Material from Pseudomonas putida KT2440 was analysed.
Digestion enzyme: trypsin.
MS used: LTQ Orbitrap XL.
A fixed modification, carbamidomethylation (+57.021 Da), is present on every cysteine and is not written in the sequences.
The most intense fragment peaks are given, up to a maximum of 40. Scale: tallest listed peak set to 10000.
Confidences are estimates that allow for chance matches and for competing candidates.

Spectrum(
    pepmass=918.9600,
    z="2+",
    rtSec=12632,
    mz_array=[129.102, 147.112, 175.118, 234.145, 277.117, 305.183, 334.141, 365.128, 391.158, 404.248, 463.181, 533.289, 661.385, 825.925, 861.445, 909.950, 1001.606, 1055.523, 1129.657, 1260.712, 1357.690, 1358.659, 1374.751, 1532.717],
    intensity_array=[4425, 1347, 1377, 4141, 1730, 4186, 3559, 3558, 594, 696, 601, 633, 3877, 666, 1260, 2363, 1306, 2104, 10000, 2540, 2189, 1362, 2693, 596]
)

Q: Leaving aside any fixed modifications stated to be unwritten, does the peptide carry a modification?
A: None to report.

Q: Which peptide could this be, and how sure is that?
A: DAFENMGAQLVKEVASK
P(correct): 0.99
Alternative assignments: none

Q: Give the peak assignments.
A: 1129.657 -> y11 | 129.102 -> y1-H2O | 305.183 -> y3 | 234.145 -> y2 | 661.385 -> y6 | 334.141 -> b3 | 1374.751 -> y13 | 1260.712 -> y12 | 909.950 -> p-H2O++ | 1357.690 -> y13-NH3 | 277.117 -> int. FE | 147.112 -> y1 | 1001.606 -> y9 | 861.445 -> y16++ | 404.248 -> y4 | 825.925 -> y15++ | 533.289 -> y5 | 463.181 -> b4 | 1532.717 -> b14 | 391.158 -> int. FEN

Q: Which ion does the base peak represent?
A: Identity of m/z 1129.657: y11 - the last 11 residues (GAQLVKEVASK), charge 1+.

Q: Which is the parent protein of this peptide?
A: Chaperonin GroEL (groEL, Q88N55), residues 64 to 80.

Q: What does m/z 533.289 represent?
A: Ion y5 is the peak at m/z 533.289: the last 5 residues (EVASK), charge 1+.

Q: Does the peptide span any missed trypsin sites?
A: Missed cleavages: 1; C-terminal to K12.